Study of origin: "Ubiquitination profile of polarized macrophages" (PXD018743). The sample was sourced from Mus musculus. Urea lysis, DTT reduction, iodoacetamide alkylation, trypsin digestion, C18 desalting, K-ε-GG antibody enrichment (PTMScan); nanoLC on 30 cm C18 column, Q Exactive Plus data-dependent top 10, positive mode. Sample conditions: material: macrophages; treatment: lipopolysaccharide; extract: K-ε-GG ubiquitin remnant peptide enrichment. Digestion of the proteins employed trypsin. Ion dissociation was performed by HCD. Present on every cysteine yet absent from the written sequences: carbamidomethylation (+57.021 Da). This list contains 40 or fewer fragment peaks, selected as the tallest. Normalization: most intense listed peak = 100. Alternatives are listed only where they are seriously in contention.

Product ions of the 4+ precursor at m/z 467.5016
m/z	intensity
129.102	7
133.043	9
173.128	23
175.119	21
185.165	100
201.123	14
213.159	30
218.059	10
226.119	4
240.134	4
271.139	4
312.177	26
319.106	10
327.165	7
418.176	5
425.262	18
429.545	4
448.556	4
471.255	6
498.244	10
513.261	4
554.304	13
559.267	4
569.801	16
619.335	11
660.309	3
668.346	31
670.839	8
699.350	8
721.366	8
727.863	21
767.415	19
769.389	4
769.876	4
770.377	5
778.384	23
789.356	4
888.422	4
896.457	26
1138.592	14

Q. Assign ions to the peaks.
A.
| m/z | ion |
|---|---|
| 133.04 | imm. C(cam) |
| 173.13 | int(VT-CO) |
| 175.12 | y1+ |
| 185.17 | a2+ |
| 201.12 | int(VT) |
| 213.16 | b2+ |
| 218.06 | int(GC) |
| 312.18 | y2+ |
| 319.11 | int(TGC) |
| 418.18 | int(VTGC) |
| 425.26 | y3+ |
| 471.26 | int(VK[+114.0429]E) |
| 554.30 | y4+ |
| 559.27 | int(GCVK[+114.0429]) |
| 569.80 | y8++ |
| 619.34 | y9++ |
| 668.35 | y5+ |
| 699.35 | y10++ |
| 727.86 | y11++ |
| 767.42 | y6+ |
| 769.88 | y12-NH3++ |
| 770.38 | y12-NH3++ isotope |
| 778.38 | y12++ |
| 896.46 | y7+ |
| 1138.59 | y8+ |

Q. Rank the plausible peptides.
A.
1) VIVTGCVK[+114.0429]EVNEIHR [0.99]

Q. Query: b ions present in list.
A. b2.

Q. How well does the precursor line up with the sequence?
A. The theoretical value, m/z 467.5018, yields a relative error of -0.5 ppm.

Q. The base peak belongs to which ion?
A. m/z 185.165, ion a2+, the first 2 residues (VI), charge 1+, minus CO.

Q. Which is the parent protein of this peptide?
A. Protein mono-ADP-ribosyltransferase PARP14 (Parp14, Q2EMV9), residues 643 to 657.